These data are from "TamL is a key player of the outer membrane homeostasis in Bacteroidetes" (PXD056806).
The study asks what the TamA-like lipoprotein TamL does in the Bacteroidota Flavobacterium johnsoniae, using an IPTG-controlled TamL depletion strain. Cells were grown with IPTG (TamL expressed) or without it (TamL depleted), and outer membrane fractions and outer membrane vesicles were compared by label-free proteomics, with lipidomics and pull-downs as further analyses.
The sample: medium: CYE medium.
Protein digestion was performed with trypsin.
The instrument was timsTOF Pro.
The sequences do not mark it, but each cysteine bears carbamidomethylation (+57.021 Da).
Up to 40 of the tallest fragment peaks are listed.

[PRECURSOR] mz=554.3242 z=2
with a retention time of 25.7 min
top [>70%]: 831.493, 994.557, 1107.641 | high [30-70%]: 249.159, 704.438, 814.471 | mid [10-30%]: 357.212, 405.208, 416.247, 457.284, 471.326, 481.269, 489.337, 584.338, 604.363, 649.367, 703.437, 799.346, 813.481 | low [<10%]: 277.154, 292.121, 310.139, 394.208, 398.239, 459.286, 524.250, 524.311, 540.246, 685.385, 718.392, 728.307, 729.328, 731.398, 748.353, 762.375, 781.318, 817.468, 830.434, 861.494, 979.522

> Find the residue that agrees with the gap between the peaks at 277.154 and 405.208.
That is a gap of 128.054, so it matches glutamine (Q) (residue mass 128.059).

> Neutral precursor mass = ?
It comes to 1106.634 Da, via (m/z − 1.00728) × 2.

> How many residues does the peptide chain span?
The peptide is 9 residues long.

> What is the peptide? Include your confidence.
LYQVDKITK
How sure: very high, 99%

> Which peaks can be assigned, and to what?
249.16 -> a2, 277.15 -> b2, 357.21 -> int(DKI), 405.21 -> b3, 416.25 -> y7^2, 471.33 -> y4-H2O, 481.27 -> b8^2, 489.34 -> y4, 604.36 -> y5, 703.44 -> y6, 813.48 -> y7-H2O, 814.47 -> y7-NH3, 831.49 -> y7, 994.56 -> y8, 1107.64 -> p

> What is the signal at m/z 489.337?
Ion: y4. m/z: 489.337. Corresponds to the last 4 residues (KITK), charge 1+.